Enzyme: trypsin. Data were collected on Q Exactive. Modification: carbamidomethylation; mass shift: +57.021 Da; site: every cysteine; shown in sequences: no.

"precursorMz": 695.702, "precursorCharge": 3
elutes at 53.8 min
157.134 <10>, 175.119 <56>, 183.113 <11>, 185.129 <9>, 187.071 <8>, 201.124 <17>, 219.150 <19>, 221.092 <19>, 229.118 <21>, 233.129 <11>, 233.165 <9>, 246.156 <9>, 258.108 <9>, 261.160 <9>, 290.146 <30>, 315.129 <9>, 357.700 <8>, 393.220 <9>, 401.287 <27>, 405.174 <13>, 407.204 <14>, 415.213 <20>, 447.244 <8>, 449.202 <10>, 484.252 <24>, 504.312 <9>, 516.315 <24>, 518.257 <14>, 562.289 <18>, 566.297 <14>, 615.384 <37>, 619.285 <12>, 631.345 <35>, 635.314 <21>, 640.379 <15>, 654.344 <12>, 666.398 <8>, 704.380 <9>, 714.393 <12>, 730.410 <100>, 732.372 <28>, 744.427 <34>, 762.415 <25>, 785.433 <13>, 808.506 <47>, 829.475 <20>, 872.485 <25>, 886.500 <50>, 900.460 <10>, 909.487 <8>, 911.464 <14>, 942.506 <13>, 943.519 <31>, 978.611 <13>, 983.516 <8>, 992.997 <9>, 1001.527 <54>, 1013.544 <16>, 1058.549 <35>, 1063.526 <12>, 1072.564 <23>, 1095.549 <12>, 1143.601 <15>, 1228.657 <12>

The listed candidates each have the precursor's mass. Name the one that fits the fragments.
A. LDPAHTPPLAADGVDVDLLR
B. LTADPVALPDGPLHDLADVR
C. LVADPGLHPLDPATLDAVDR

Candidate A. b and y ions matched: 16 for A, 2 for B and 2 for C.

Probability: 99%
What each peak is: 730.410 = y6, 175.119 = y1, 1001.527 = y9, 886.500 = y8, 615.384 = y5, 732.372 = b7, 401.287 = y3, 516.315 = y4, 1072.564 = y10, 229.118 = b2, 635.314 = b6, 415.213 = b8²⁺, 829.475 = y7, 201.124 = a2, 1013.544 = b10, 1143.601 = y11, 407.204 = PAHT internal, 942.506 = b9, 157.134 = LA-CO internal, 258.108 = AAD internal, 185.129 = LA internal, 315.129 = AADG internal, 187.071 = AD internal, 983.516 = y9-H2O